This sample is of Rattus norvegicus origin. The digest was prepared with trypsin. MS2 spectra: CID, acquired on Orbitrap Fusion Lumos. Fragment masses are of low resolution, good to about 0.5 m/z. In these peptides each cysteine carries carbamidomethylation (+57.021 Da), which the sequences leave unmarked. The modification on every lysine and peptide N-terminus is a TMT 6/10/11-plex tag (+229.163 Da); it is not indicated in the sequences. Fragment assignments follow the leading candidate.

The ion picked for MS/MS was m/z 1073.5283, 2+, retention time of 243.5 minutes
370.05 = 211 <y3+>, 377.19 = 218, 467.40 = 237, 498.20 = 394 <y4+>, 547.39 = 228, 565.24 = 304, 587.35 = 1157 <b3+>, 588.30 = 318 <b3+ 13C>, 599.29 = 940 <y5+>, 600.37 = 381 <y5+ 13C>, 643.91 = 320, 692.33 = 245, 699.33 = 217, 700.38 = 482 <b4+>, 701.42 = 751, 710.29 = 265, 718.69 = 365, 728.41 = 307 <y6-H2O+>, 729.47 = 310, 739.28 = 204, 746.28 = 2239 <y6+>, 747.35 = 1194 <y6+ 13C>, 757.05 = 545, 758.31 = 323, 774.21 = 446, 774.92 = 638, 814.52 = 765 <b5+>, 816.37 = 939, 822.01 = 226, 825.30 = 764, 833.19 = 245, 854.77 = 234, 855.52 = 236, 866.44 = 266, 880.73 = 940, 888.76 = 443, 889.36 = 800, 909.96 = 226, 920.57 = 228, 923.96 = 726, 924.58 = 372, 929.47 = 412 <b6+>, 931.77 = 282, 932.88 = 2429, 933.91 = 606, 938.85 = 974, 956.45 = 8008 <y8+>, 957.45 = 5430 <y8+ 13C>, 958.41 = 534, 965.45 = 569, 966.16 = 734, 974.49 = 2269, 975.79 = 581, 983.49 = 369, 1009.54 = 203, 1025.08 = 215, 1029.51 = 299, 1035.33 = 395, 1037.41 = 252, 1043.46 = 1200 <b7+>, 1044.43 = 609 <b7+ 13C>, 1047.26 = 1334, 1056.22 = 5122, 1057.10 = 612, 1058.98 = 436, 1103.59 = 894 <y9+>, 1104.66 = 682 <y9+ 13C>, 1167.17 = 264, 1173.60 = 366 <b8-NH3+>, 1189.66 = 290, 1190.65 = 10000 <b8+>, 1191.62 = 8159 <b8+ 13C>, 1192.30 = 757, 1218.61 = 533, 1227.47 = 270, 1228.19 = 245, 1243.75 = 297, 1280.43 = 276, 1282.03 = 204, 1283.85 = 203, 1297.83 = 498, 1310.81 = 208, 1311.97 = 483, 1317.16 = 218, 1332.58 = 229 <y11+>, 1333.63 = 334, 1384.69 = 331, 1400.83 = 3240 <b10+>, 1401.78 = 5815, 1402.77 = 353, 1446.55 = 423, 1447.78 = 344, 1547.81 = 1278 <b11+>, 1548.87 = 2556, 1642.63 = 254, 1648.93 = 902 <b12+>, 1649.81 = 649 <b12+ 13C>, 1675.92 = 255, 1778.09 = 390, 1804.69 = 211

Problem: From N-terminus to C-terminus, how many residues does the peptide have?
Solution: Peptide length = 16 residues.

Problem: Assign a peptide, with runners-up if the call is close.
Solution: {"LEDINDNFPIFTQSTY": "99%"}

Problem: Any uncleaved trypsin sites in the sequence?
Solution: No missed cleavages.